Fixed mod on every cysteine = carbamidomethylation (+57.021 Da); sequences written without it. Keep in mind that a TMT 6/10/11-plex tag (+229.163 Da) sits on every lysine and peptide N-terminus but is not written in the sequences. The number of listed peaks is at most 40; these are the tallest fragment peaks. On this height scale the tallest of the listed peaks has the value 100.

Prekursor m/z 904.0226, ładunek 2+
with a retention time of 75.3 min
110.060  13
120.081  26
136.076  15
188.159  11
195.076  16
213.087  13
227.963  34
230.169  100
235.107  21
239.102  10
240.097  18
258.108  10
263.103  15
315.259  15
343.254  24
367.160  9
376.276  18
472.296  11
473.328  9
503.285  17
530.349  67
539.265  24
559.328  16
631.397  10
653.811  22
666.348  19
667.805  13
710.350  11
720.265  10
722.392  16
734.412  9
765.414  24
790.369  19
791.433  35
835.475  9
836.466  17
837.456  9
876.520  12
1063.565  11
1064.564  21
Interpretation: LESYINNLTPGK
Estimated confidence: 0.99
Modified residues: only the fixed ones
Calculated mass: 1806.0293 Da
Precursor error: +0.7 ppm
Matched intensity: 40%
Residues whose order the peaks leave open: P10-G11
Peak identities: 376.28 [y1] | 530.35 [y3] | 631.40 [y4] | 343.25 [b1] | 472.30 [b2] | 559.33 [b3] | 722.39 [b4] | 835.48 [b5] | 1063.57 [b7] | 315.26 [a1] | 136.08 [immonium Y] | 230.17 [tag ion]

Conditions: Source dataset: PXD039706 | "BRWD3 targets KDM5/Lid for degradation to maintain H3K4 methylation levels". Taxon: Drosophila melanogaster. The sample: material: embryos; time: 18-24 h after egg laying; extract: anti-HA immunoprecipitation; mixed conditions: BRWD3-HA IP and Oregon-R control IP, 3 replicates each. The sample was digested using trypsin. The measurements used Orbitrap Fusion as the mass spectrometer and HCD for fragmentation.